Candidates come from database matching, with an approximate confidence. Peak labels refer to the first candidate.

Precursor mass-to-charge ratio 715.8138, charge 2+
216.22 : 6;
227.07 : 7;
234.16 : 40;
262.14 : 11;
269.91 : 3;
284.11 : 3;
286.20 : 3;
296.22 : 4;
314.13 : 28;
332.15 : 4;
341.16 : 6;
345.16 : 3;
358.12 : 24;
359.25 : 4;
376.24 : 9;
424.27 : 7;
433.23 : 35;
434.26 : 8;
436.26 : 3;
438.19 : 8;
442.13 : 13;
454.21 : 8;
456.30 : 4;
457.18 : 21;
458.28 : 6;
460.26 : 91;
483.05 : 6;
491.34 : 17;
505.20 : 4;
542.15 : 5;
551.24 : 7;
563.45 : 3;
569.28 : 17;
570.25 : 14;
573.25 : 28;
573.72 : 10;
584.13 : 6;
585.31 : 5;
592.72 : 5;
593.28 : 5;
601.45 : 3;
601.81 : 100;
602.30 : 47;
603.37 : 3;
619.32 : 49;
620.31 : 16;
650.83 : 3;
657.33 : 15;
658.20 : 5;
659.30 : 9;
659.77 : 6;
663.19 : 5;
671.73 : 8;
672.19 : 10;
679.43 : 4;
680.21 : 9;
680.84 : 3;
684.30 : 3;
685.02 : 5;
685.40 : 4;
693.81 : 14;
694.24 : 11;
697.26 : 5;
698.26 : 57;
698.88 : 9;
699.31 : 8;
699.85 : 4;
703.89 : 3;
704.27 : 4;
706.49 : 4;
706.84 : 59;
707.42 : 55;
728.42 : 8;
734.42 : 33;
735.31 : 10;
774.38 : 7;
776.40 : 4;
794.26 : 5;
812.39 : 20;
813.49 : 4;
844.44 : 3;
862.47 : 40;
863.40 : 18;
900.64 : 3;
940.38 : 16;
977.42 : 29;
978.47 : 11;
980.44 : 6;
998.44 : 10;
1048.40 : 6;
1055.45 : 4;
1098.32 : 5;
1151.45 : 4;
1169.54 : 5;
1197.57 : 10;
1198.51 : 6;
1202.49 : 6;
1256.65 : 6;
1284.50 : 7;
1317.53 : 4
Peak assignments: 262.14: y(2), 286.20: b(3), 358.12: y(3)-H2O, 376.24: y(3), 433.23: y(4), 434.26: y(4) 13C, 436.26: b(5)-H2O, 454.21: b(5), 551.24: b(6)-H2O, 569.28: b(6), 573.25: y(10)²⁺, 601.81: y(11)²⁺, 619.32: y(5), 620.31: y(5) 13C, 659.30: y(12)²⁺, 679.43: b(7)-H2O, 680.21: b(7)-NH3, 697.26: b(7), 706.84: parent-H2O²⁺, 734.42: y(6), 735.31: y(6) 13C, 794.26: b(8)-H2O, 812.39: b(8), 813.49: b(8) 13C, 844.44: y(7)-H2O, 862.47: y(7), 863.40: y(7) 13C, 977.42: y(8), 978.47: y(8) 13C, 980.44: b(9)-H2O, 998.44: b(9), 1048.40: y(9), 1055.45: b(10), 1151.45: b(11)-H2O, 1169.54: b(11), 1202.49: y(11), 1256.65: b(12), 1317.53: y(12)
Peptide candidates: {"IDGPADQDWGNSR": 0.99}
PTMs: none
Elemental formula: C59H87N19O23
Calculated mass: 1429.6222 Da
Error: -6.4 ppm
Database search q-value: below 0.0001
Source protein: Phytanoyl-CoA dioxygenase (AB1Y20_022965, A0AB34JEU7)
Species: Prymnesium parvum
Neutral mass: 1429.613 Da
Order not fixed by the main ion series: none

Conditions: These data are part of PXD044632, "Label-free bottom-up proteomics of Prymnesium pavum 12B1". This one is from Prymnesium parvum. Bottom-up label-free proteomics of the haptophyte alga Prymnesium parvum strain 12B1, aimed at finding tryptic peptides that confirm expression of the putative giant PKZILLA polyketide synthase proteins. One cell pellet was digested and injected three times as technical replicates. Sample conditions: strain: 12B1; material: lyophilized cell pellet; extract: tryptic peptides (urea/SDS lysate). The digest was prepared with trypsin. Measured on Orbitrap Fusion (CID). Fragments were measured at unit resolution, so match them within 0.5 m/z.